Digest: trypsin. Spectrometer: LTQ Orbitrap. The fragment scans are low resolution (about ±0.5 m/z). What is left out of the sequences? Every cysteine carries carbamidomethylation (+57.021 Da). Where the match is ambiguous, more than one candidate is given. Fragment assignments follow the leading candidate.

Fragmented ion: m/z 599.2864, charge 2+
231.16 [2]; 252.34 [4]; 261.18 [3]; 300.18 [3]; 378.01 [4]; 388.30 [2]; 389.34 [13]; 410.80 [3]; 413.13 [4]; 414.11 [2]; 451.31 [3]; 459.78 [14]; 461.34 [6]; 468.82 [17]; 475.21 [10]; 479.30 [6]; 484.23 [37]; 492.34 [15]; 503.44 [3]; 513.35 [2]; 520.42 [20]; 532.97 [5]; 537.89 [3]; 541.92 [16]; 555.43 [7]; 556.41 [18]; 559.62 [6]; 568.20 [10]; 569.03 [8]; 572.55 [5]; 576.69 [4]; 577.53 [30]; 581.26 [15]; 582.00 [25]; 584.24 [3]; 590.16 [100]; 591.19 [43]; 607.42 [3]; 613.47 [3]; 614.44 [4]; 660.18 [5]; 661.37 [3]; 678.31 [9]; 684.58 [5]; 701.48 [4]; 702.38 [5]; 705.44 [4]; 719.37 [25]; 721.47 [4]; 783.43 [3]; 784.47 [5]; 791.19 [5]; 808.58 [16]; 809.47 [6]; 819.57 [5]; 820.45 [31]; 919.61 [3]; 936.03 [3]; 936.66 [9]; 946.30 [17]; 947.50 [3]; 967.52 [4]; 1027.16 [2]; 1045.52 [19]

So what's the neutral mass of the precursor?
Result 1196.558 Da; calc: (m/z − 1.00728) × 2.

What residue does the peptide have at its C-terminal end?
It is lysine (K).

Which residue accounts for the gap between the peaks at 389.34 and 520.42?
Between the peaks lies a gap of 131.08, matching methionine (M), for which the residue mass is 131.04.

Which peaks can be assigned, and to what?
precursor-H2O++ = 590.16, y8++ = 484.23, y7+ = 820.45, y6+ = 719.37, y4+ = 520.42, b9+ = 1045.52, b8+ = 946.30, y9++ = 541.92, y3+ = 389.34, b6+ = 678.31, b4+ = 479.30, b4-H2O+ = 461.34, y6-NH3+ = 702.38, y2+ = 252.34, y8+ = 967.52, b5+ = 607.42, a4+ = 451.31, b2+ = 231.16

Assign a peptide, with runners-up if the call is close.
1. DDFTQAMHVK(+6), 0.99

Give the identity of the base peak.
The peak at m/z 590.16 belongs to precursor-H2O++, i.e. the whole peptide after loss of water.

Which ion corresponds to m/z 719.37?
The peak at m/z 719.37 is the ion y6+, which here means the last 6 residues (QAMHVK), charge 1+.

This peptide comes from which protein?
Leucine-rich PPR motif-containing protein, mitochondrial (Lrpprc, Q6PB66), residues 1080 to 1089.

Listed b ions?
b2, b4, b5, b6, b8 and b9.